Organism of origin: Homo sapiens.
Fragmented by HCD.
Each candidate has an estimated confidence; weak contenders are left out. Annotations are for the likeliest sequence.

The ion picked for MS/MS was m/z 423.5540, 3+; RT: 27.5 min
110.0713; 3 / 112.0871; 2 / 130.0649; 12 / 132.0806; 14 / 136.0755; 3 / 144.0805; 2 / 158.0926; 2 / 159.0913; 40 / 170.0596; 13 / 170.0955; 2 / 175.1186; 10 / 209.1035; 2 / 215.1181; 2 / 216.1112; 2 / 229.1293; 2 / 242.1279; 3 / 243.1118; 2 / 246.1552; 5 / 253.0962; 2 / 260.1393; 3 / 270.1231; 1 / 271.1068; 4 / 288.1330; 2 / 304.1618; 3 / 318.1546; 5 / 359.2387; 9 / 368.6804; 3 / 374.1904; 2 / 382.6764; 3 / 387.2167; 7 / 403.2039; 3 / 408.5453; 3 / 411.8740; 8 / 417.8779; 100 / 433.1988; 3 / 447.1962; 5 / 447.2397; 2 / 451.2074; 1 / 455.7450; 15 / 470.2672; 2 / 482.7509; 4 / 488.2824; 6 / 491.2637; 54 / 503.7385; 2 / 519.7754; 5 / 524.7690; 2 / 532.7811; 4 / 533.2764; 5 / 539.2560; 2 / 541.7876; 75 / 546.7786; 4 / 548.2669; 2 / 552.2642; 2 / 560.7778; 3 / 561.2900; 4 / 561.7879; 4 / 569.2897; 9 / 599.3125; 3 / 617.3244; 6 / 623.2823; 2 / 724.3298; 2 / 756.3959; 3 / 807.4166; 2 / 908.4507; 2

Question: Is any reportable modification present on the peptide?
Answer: No modification to report.

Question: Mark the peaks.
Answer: 175.12 [y1] | 246.16 [y2] | 359.24 [y3] | 488.28 [y4] | 617.32 [y5] | 387.22 [y6++] | 455.75 [y7++] | 491.26 [y8++] | 541.79 [y9++] | 288.13 [b2] | 158.09 [y1-NH3] | 229.13 [y2-NH3] | 470.27 [y4-H2O] | 599.31 [y5-H2O] | 756.40 [y6-NH3] | 482.75 [y8-NH3++] | 532.78 [y9-H2O++] | 533.28 [y9-NH3++] | 270.12 [b2-H2O] | 318.15 [b5-NH3++] | 382.68 [b6-NH3++] | 447.20 [b7-NH3++] | 503.74 [b8-NH3++] | 539.26 [b9-NH3++] | 260.14 [a2] | 417.88 [parent-NH3+++] | 209.10 [internal-AH] | 110.07 [immonium H] | 112.09 [immonium R-NH3] | 159.09 [immonium W]

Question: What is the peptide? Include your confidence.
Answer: WTAHREEIAR
Confidence: 99%